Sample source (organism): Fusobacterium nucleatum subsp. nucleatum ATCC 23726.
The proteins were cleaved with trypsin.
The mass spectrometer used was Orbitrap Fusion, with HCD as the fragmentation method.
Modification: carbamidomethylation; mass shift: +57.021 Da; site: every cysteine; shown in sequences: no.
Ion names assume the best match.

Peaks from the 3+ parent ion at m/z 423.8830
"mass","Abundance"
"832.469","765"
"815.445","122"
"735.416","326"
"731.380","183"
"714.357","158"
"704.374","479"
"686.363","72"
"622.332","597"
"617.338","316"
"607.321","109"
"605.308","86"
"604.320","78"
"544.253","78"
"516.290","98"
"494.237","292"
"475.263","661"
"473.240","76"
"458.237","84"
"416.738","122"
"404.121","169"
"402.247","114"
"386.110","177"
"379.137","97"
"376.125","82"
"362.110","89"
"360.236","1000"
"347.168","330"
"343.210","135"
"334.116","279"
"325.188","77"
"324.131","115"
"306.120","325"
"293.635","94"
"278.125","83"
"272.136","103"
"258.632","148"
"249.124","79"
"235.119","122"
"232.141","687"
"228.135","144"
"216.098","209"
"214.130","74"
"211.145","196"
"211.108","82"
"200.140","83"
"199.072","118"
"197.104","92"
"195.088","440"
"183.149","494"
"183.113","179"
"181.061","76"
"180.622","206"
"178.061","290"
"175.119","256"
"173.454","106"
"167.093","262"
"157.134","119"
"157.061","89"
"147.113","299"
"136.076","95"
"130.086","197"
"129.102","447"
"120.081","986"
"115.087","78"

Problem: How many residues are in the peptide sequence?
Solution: Residues: 11.

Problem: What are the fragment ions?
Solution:
ion	m/z
y1 +K	147.113
y3 +GR	360.236
y3^2+	180.622
y4 +D	475.263
y5 +F	622.332
y6 +L	735.416
y7 +P	832.469
y7^2+	416.738
y1-H2O	129.102
y1-NH3	130.086
y3-NH3	343.210
y4-NH3	458.237
y5-H2O	604.320
y5-NH3	605.308
y7-NH3	815.445
a2	216.098
internal GH-CO	167.093
internal PL-CO	183.149
internal GH	195.088
internal PL	211.145
internal GR	214.130
internal HP	235.119
internal EGH-H2O	306.120
internal EGH	324.131
internal PLFD	473.240
internal PLFDGR	686.363
imm. F	120.081

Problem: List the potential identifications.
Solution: NEGHPLFDGRK (confidence 0.99)

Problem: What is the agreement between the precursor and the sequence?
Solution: A theoretical m/z of 423.8827 puts the error at +0.8 ppm.

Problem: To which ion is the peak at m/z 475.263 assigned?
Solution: m/z 475.263 = y4; the last 4 residues (DGRK), charge 1+.

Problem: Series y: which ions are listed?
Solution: y1, y3, y4, y5, y6 and y7.

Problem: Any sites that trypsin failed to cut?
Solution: 1 skipped, after R10.